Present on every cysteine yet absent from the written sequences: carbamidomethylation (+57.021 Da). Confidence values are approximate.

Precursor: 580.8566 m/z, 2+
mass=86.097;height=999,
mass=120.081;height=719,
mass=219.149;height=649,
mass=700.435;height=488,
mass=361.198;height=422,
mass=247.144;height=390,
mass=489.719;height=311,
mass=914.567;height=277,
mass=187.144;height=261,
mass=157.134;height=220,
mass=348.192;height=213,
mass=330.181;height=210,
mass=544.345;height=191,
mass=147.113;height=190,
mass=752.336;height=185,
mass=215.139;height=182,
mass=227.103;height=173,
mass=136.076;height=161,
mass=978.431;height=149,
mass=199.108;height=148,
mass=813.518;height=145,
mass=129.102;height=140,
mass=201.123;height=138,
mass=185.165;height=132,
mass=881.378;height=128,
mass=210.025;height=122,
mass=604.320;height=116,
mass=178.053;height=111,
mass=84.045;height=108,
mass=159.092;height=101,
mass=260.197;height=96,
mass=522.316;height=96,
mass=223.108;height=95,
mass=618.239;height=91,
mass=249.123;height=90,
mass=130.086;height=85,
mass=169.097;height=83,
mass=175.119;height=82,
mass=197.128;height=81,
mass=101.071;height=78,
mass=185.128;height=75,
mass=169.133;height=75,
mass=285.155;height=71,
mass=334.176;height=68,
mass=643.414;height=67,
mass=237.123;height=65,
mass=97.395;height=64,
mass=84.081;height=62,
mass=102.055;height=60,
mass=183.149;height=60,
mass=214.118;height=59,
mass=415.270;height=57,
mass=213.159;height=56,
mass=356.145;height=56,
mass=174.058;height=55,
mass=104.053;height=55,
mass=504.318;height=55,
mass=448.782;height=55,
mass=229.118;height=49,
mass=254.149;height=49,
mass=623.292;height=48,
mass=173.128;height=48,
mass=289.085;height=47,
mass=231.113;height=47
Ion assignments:
m/z 147.113: y1
m/z 260.197: y2
m/z 544.345: y5
m/z 643.414: y6
m/z 700.435: y7
m/z 813.518: y8
m/z 914.567: y9
m/z 247.144: b2
m/z 348.192: b3
m/z 129.102: y1-H2O
m/z 130.086: y1-NH3
m/z 448.782: y9-H2O^2+
m/z 522.316: y10-H2O^2+
m/z 330.181: b3-H2O
m/z 219.149: a2
m/z 185.165: VI-CO internal
m/z 187.144: TL-CO internal
m/z 197.128: TL-H2O internal
m/z 213.159: VI internal
m/z 214.118: GVG internal
m/z 215.139: TL internal
m/z 231.113: FT-H2O internal
m/z 249.123: FT internal
m/z 285.155: VGQ internal
m/z 84.045: imm Q-NH3
m/z 84.081: imm K-NH3
m/z 86.097: imm L/I
m/z 101.071: imm Q
m/z 120.081: imm F
Sequence: VFTLGVGQVIK (confident)
Monoisotopic mass: 1159.6965 Da
Share of listed intensity explained: 62%
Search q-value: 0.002
Source protein: peptidylprolyl isomerase (PLOB_00020486, A0ABN8NNU9)
Residues: 77-87
Organism: Porites lobata
Precursor neutral mass: 1159.699 Da
Cleavage: one end was not made by the enzyme

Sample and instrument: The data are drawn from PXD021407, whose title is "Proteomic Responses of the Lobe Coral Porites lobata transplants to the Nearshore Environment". The material is from Porites lobata. Conditions of this sample: material: coral fragment; extract: host S9 post-mitochondrial protein fraction, tryptic digest. Proteolysis was carried out with trypsin. The measurements used Q Exactive as the mass spectrometer and HCD for fragmentation.